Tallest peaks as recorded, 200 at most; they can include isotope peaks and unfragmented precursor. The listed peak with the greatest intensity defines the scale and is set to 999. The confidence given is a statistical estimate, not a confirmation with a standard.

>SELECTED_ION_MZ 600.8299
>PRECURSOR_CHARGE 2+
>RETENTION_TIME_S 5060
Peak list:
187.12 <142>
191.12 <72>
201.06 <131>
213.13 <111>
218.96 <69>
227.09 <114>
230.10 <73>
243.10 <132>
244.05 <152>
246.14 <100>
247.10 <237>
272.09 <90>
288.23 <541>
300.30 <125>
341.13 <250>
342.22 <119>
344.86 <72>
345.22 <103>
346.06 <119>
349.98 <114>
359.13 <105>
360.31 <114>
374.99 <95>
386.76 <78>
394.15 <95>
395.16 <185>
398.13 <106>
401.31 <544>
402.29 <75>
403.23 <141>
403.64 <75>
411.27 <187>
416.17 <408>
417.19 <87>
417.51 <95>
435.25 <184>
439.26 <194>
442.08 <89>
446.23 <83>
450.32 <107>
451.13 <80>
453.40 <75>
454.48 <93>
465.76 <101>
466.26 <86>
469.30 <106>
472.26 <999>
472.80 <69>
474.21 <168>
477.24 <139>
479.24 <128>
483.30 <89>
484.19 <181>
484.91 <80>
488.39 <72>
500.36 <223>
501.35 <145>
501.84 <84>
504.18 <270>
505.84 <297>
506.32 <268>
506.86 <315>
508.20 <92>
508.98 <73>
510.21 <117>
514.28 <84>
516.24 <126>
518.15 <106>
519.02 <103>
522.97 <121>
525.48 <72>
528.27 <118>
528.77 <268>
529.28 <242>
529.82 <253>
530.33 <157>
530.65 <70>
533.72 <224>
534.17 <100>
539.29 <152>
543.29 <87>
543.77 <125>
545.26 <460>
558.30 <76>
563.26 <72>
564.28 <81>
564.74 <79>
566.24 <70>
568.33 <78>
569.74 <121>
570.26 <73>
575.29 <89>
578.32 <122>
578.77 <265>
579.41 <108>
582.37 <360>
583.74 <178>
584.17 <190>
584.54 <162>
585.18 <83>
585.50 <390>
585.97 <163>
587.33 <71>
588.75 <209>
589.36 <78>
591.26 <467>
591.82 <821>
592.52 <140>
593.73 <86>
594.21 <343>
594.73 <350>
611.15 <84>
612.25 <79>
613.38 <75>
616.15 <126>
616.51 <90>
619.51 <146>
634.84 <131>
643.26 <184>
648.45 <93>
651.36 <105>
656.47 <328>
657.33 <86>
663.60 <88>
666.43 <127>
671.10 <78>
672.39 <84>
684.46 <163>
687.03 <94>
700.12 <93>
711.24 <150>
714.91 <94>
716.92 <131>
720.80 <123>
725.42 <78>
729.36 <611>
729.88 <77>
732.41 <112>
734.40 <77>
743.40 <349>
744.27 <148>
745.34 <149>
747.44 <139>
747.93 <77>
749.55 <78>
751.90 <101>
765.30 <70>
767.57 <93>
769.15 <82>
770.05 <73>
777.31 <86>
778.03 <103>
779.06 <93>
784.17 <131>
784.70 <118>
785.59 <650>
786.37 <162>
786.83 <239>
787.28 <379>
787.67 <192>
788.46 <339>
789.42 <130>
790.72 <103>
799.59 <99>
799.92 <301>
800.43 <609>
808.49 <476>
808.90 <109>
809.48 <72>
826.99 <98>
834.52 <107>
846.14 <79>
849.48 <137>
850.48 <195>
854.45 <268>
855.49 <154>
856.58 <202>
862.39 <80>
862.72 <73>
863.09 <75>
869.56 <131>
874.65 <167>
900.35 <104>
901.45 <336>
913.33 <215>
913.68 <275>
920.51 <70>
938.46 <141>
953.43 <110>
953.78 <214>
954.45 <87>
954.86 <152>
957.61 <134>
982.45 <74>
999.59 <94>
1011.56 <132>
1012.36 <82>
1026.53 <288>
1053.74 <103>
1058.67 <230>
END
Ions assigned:
288.23  y2
401.31  y3
585.50  y5
656.47  y6
785.59  y7
856.58  y8
1058.67  y10
345.22  b4
416.17  b5
545.26  b6
729.36  b8
800.43  b9
1026.53  b11
568.33  y5-NH3
230.10  a3
472.26  y4 or y9^2+
591.82  prec-H2O^2+
402.29  y3 iso1
417.19  b5 iso1
657.33  y6 iso1
Peptide candidates: {"AADSAEALALLR": "confident, 99%"}
Modified residues: none; Molecular formula: C51H89N15O18; Bond coverage: 9 of 11; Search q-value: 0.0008; From protein: Pentacotripeptide-repeat region of PRORP domain-containing protein (AB1Y20_003806, A0AB34J808); Stretches of unproven order: D3-S4

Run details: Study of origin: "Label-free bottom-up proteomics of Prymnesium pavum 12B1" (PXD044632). Source species: Prymnesium parvum. Experimental condition: strain: 12B1; material: lyophilized cell pellet; extract: tryptic peptides (urea/SDS lysate). Proteolytic enzyme: trypsin. The peptide ions were fragmented by CID; the mass spectrometer was Orbitrap Fusion. Expect fragment mass errors of up to 0.5 m/z.